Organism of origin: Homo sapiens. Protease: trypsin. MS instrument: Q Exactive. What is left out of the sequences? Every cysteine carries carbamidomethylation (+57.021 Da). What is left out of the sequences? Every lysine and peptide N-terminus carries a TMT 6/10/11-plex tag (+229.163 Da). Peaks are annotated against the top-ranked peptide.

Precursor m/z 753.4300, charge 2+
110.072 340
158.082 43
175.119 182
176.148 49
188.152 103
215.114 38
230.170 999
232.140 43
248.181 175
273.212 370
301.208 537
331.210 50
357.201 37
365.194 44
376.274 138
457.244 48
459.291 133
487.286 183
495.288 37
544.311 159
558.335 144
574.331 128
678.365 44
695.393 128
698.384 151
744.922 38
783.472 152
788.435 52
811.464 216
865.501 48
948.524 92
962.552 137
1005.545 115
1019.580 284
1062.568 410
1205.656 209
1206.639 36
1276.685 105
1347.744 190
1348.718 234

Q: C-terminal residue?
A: Arginine, i.e. R.

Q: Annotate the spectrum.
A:
175.12 y1
232.14 y2
331.21 y3
558.34 y6
695.39 y7
865.50 y9
962.55 y10
1019.58 y11
1205.66 y12
301.21 b1
487.29 b2
544.31 b3
698.38 b5
811.46 b6
948.52 b7
1005.55 b8
1062.57 b9
215.11 y2-NH3
678.37 y7-NH3
273.21 a1
459.29 a2
783.47 a6
744.92 precursor-NH3(2+)
365.19 int GLHG
110.07 Imm-H
230.17 tag ion

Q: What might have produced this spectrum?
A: AWGPGLHGGIVGR
P(correct): 0.99

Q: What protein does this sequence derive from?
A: Filamin-B (FLNB, O75369), residues 554 to 566.

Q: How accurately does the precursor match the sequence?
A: Theoretical m/z 753.4306; mass error -0.7 ppm.

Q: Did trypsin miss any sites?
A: No site was missed.